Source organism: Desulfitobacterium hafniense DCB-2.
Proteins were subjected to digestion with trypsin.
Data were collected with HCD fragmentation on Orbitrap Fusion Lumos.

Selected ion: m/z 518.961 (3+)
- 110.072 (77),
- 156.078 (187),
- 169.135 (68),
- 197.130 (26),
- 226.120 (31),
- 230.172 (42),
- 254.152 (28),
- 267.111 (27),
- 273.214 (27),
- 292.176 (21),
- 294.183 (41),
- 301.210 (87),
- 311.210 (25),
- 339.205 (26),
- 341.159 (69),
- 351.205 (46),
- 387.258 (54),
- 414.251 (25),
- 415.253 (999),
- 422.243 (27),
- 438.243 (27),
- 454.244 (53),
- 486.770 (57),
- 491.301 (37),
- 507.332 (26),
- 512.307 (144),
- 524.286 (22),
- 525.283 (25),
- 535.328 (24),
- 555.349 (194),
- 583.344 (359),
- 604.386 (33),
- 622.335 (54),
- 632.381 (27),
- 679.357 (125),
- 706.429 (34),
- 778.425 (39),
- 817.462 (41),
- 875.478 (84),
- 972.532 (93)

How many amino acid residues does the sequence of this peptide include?
Number of residues: 14.

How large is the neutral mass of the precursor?
It is 1553.861 Da, since (m/z − 1.00728) × 3 gives that value.

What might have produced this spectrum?
#1 [TMT6plex]-ANPAPPVGPALGQH [high]

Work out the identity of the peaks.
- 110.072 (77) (Imm-H),
- 156.078 (187) (y1),
- 169.135 (68) (internal PV-28),
- 197.130 (26) (internal PV),
- 226.120 (31) (internal GPA),
- 230.172 (42) (cleaved tag),
- 254.152 (28) (internal PVG),
- 267.111 (27) (y2-17),
- 273.214 (27) (a1),
- 292.176 (21) (none),
- 294.183 (41) (internal PPV),
- 301.210 (87) (b1),
- 311.210 (25) (none),
- 339.205 (26) (internal GPAL),
- 341.159 (69) (y3),
- 351.205 (46) (internal PPVG),
- 387.258 (54) (a2),
- 414.251 (25) (none),
- 415.253 (999) (b2),
- 422.243 (27) (internal PVGPA),
- 438.243 (27) (y9(2+)),
- 454.244 (53) (y4),
- 486.770 (57) (y10(2+)),
- 491.301 (37) (none),
- 507.332 (26) (none),
- 512.307 (144) (b3),
- 524.286 (22) (none),
- 525.283 (25) (y5),
- 535.328 (24) (internal PVGPAL),
- 555.349 (194) (a4),
- 583.344 (359) (b4),
- 604.386 (33) (none),
- 622.335 (54) (y6),
- 632.381 (27) (none),
- 679.357 (125) (y7),
- 706.429 (34) (none),
- 778.425 (39) (y8),
- 817.462 (41) (none),
- 875.478 (84) (y9),
- 972.532 (93) (y10)

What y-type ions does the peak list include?
y1, y3, y4, y5, y6, y7, y8, y9 and y10.

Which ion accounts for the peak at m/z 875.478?
m/z 875.478 represents y9, namely the last 9 residues (PVGPALGQH), charge 1+.